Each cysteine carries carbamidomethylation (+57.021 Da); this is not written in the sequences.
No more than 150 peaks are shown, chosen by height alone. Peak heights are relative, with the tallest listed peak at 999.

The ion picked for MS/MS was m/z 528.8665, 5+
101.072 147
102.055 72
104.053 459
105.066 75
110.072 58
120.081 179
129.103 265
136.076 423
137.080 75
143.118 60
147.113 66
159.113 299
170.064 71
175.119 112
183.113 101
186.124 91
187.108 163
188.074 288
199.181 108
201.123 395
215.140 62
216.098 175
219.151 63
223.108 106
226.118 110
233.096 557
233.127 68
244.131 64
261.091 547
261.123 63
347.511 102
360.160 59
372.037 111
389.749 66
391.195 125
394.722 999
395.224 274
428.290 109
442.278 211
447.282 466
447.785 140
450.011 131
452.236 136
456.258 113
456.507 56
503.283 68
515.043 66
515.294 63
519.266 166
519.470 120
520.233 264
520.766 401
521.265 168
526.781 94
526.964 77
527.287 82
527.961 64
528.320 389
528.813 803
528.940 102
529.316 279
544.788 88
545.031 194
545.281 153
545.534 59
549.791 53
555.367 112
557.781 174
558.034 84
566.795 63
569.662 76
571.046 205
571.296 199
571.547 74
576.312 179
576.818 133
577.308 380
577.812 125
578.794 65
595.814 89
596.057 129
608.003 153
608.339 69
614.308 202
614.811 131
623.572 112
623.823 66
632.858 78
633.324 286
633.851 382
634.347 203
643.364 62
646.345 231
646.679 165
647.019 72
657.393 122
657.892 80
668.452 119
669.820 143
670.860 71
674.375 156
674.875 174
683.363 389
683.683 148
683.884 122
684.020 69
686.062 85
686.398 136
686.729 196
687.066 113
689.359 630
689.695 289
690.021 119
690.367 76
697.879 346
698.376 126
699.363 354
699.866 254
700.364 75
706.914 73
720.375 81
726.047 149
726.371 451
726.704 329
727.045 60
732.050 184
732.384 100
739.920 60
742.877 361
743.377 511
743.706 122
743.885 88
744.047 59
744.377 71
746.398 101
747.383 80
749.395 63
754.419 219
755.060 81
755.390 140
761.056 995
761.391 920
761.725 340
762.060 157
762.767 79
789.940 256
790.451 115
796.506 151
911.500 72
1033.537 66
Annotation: 175.119 (y1), 394.722 (y6^2), 452.236 (y7^2), 520.766 (y8^2), 347.511 (y8^3), 577.308 (y9^2), 633.851 (y10^2), 697.879 (y11^2), 754.419 (y12^2), 503.283 (y12^3), 789.940 (y13^2), 526.964 (y13^3), 569.662 (y14^3), 911.500 (y15^2), 608.003 (y15^3), 646.345 (y16^3), 1033.537 (y17^2), 689.359 (y17^3), 732.050 (y18^3), 761.056 (y19^3), 261.091 (b2), 360.160 (b3), 233.096 (a2), 101.072 (imm Q), 102.055 (imm E), 104.053 (imm M), 110.072 (imm H), 395.224 (y6^2 13C), 521.265 (y8^2 13C), 577.812 (y9^2 13C), 608.339 (y15^3 13C), 634.347 (y10^2 13C), 646.679 (y16^3 13C), 647.019 (y16^3 13C2), 689.695 (y17^3 13C), 698.376 (y11^2 13C), 732.384 (y18^3 13C), 761.391 (y19^3 13C), 761.725 (y19^3 13C2), 762.060 (y19^3 13C3)
Peptide: MEVSQEDDKALQLLHDIREQSR, very strong, 99%
Elemental formula: C109H182N34O40S
Mass error: -0.5 ppm
Cleavages seen: 16 of 21
Protein: Citron Rho-interacting kinase (CIT, O14578)
Residues: 526-547
Species: Homo sapiens
Observed mass: 2639.296 Da

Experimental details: The sample was sourced from Homo sapiens. Sample details: material: cultured breast cancer cells. enzyme=trypsin. Acquired with HCD fragmentation.